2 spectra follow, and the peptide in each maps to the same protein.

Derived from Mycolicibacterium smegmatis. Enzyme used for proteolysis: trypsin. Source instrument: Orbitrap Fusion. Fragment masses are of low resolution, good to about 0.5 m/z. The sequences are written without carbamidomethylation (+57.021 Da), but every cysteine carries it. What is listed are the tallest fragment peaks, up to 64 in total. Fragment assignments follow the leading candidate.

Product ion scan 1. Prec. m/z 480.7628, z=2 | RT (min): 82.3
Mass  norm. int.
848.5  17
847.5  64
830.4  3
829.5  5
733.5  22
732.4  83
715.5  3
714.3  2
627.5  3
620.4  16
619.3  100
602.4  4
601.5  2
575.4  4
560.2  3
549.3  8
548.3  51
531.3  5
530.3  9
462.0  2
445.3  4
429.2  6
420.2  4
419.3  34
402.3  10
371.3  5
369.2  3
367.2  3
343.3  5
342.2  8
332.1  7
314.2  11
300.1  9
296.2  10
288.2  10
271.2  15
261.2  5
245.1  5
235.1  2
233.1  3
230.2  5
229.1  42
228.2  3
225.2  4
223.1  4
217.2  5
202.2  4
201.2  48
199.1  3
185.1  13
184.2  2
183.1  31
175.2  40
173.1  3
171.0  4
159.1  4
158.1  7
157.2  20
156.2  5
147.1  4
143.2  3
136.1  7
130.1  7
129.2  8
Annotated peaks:
y1-H2O 157.2
y1 175.2
a2 201.2
b2 229.1
y2-NH3 271.2
y2 288.2
a3 314.2
b3 342.2
y3-NH3 402.3
y3 419.3
y3 isotope 420.2
y4-H2O 530.3
y4 548.3
y4 isotope 549.3
y5-NH3 602.4
y5 619.3
y5 isotope 620.4
y6-H2O 714.3
y6-NH3 715.5
y6 732.4
y6 isotope 733.5
y7-H2O 829.5
y7 847.5
y7 isotope 848.5
Candidate sequences: {"LDLAEMLR": "99%"}

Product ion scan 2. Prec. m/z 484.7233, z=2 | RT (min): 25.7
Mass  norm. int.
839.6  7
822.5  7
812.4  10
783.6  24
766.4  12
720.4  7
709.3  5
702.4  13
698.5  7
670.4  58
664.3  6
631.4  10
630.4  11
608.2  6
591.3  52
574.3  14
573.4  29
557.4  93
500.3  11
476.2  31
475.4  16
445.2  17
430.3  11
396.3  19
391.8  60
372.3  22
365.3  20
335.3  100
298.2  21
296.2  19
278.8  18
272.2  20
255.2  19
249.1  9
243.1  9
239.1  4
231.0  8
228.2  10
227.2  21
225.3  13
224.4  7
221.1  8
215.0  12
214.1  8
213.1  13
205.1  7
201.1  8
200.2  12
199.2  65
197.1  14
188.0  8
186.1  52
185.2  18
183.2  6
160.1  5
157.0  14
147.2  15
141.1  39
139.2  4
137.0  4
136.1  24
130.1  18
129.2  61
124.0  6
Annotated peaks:
y1-H2O 129.2
y1 147.2
a2 221.1
b2-H2O 231.0
b2 249.1
y5^2+ 296.2
y3 365.3
y5 591.3
y6 720.4
b7 822.5
Candidate sequences: {"M[+15.9949]TEPEAFK": "98%"}

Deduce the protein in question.
Transcriptional regulatory protein PdtaR (MSMEG_3246, A0QXB9).

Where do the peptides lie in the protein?
LDLAEMLR (25-32), MTEPEAFK (166-173).

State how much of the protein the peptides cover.
Together they cover 16 out of 208 residues (8%).